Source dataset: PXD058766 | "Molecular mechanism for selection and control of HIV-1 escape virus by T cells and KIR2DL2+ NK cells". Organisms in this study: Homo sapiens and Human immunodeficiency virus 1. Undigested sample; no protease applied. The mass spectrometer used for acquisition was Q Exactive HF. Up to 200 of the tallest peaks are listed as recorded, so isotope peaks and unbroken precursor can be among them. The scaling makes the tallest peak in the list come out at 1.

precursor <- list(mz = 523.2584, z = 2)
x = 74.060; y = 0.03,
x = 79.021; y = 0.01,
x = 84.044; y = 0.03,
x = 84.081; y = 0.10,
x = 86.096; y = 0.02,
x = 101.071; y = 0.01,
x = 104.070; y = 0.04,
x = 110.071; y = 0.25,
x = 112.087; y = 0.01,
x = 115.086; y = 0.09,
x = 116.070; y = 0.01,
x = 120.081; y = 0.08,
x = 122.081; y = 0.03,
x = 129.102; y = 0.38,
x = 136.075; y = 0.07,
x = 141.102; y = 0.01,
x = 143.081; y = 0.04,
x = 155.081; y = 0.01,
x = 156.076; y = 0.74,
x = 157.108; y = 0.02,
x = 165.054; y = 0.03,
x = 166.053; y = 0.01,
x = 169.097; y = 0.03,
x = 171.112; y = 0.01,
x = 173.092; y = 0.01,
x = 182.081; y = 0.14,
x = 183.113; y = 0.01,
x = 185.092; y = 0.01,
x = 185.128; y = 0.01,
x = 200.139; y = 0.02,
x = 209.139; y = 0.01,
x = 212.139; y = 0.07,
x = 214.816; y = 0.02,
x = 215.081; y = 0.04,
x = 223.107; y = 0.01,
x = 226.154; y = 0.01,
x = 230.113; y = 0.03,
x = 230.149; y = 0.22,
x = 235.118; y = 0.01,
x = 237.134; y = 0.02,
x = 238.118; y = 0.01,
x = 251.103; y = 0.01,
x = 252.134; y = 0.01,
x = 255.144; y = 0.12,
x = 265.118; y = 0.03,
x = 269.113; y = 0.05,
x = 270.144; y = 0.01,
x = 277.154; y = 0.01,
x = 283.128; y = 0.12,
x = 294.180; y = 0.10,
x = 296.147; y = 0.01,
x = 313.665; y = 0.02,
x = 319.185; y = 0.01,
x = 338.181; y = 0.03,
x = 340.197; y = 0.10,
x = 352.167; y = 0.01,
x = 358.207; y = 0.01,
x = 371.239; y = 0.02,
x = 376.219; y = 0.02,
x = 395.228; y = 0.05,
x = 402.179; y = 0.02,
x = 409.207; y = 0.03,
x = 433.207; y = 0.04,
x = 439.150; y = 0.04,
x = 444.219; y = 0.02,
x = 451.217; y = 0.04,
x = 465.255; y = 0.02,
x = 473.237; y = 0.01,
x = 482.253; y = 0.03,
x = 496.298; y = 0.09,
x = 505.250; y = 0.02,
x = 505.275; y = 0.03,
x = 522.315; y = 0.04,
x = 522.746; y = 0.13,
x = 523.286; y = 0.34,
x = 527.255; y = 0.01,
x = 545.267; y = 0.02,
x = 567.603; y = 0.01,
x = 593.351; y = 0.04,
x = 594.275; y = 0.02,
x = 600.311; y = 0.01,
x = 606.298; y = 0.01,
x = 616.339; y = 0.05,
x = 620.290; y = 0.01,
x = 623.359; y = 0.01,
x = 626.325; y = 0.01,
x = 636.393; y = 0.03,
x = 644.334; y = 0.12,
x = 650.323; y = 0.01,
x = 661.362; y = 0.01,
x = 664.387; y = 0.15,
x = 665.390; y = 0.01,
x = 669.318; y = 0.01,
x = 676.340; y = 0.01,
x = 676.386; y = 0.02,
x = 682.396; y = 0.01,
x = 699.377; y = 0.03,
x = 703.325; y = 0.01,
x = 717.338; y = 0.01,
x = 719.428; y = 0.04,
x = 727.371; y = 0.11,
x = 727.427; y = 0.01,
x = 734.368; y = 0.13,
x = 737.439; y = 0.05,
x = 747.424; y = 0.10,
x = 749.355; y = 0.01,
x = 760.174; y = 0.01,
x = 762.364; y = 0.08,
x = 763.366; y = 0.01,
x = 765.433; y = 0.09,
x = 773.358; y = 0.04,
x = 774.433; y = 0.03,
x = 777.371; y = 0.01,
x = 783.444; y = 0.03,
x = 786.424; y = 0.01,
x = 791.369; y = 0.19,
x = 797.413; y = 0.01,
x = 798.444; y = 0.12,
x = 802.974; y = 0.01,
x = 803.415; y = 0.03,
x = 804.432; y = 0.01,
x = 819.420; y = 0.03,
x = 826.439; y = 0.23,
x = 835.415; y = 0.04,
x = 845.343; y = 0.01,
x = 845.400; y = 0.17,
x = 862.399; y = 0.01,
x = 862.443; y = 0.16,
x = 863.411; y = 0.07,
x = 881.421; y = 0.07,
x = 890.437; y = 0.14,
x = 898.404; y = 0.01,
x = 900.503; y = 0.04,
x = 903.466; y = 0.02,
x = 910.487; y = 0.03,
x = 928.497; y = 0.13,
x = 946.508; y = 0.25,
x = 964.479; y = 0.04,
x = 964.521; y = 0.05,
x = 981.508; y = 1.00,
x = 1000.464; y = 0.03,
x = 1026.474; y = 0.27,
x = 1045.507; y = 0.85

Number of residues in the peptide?
9 residues long.

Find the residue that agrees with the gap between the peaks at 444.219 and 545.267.
The match is threonine (T): gap 101.048, residue mass 101.048.

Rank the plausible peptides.
* RASETVM[Oxidation]VH | 99%

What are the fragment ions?
precursor 1045.507
y(1) 156.076
immonium H 110.071
b(8)-CH4SO 826.439
b(7) 791.369
a(8) 862.443
b(8) 890.437
y(2) 255.144
b(6) 644.334
b(7)-CH4SO 727.371
a(6) 616.339
b(7)-H2O 773.358
y(3)-CH4SO 338.181
immonium T 74.060
immonium E-H2O 84.044
b(5) 545.267
y(2)-H2O 237.134
b(6)-H2O++ 313.665
y(3) 402.179
b(4) 444.219
immonium R-NH3 112.087
b(6)-H2O 626.325
b(5)-H2O 527.255

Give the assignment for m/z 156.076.
Identity of m/z 156.076: y(1) - the last residue (H), charge 1+.

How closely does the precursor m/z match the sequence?
The theoretical m/z is 523.2584, which gives an error of 0.0 ppm.

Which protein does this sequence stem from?
Sushi domain-containing protein 6 (SUSD6, Q92537, Homo sapiens), residues 245 to 253.

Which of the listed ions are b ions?
b4, b5, b6, b7 and b8.